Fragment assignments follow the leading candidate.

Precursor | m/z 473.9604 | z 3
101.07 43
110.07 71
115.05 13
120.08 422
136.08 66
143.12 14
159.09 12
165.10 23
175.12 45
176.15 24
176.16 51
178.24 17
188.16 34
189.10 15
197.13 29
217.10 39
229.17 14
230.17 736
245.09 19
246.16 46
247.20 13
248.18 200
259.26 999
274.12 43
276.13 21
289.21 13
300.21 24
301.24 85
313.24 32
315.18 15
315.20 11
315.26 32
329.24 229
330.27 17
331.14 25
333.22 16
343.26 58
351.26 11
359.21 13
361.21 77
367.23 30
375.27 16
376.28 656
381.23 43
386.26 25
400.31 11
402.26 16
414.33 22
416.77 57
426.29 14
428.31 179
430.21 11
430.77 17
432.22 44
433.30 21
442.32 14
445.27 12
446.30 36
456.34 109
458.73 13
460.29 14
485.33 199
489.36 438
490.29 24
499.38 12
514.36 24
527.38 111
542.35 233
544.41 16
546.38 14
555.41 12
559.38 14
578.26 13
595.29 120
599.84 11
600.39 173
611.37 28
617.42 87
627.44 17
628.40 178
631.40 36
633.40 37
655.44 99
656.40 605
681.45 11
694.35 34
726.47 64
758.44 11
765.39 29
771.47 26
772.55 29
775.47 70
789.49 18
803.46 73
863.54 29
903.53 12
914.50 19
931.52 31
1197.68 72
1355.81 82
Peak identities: y1 +K(+229.16) 376.28; y2 +I 489.36; y3 +Q 617.42; b1 +(+229.16)-V 329.24; b2 +V 428.31; b3 +G 485.33; b4 +G 542.35; b5 +N 656.40; b6 +F 803.46; b7 +Q 931.52; y3-NH3 600.39; b7-NH3 914.50; a1 301.24; a2 400.31; a4 514.36; a5 628.40; a6 775.47; a7 903.53; int GG 115.05; int FQ 276.13; immonium Q 101.07; immonium F 120.08; cleaved tag 230.17
Putative peptide: (+229.16)-VVGGNFQIK(+229.16)
Assignment confidence: near certain, 99%
Could also be: nothing close
Formula: C60[13C]8H112N14[15N]2O16
Calculated mass: 1418.8651 Da
Mass error: -4.1 ppm
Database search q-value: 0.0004
Protein's organism: Bacillus subtilis
Neutral mass: 1418.859 Da
Order not fixed by the main ion series: none

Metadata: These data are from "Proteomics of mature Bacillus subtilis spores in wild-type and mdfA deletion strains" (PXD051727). The sample was taken from Bacillus subtilis PY79. Sample conditions: strain: PY79; material: mature spores; extract: high pH reversed-phase peptide fraction; fraction: 7. Proteins were cut into peptides with trypsin. Mass spectrometer used: Orbitrap Fusion.